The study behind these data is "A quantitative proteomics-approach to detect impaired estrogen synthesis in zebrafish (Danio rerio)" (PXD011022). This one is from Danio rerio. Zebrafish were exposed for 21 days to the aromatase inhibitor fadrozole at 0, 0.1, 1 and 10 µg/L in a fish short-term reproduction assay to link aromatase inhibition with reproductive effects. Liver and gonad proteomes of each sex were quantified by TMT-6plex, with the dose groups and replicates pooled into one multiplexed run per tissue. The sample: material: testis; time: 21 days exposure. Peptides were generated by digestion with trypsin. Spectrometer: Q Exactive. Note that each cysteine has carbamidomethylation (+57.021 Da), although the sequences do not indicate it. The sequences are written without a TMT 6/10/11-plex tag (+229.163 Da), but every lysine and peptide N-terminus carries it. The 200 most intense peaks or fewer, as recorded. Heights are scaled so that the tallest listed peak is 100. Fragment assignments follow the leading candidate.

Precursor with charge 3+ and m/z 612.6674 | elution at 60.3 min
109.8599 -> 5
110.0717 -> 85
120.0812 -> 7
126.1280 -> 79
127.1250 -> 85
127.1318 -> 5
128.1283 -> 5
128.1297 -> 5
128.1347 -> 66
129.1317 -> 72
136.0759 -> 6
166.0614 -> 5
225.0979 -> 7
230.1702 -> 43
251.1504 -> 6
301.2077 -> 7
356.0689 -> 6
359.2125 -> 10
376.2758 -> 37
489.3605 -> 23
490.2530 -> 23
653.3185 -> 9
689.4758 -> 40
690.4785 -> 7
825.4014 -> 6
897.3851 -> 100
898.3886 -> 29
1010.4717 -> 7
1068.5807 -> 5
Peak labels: 110.07 = imm H, 126.13 = reporter, 127.13 = reporter, 127.13 = reporter, 128.13 = reporter, 128.13 = reporter, 128.13 = reporter, 129.13 = reporter, 136.08 = imm Y, 225.10 = int(HS), 230.17 = tag ion, 251.15 = int(IH), 359.21 = b_1, 376.28 = y_1, 489.36 = y_2, 490.25 = b_2, 653.32 = b_3, 689.48 = y_4, 690.48 = y_4 iso1, 897.39 = b_5, 898.39 = b_5 iso1, 1010.47 = b_6
Interpretation: EMYEDIHSLIK
Probability: 99%
Modifications: only the fixed ones
Elemental formula: C77[13C]8H136N16[15N]2O24S
Calculated monoisotopic mass: 1834.9905 Da
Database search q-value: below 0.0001
Source protein: Complement component C9 (c9, B8A565)
Protein's organism: Danio rerio
Precursor neutral mass: 1834.980 Da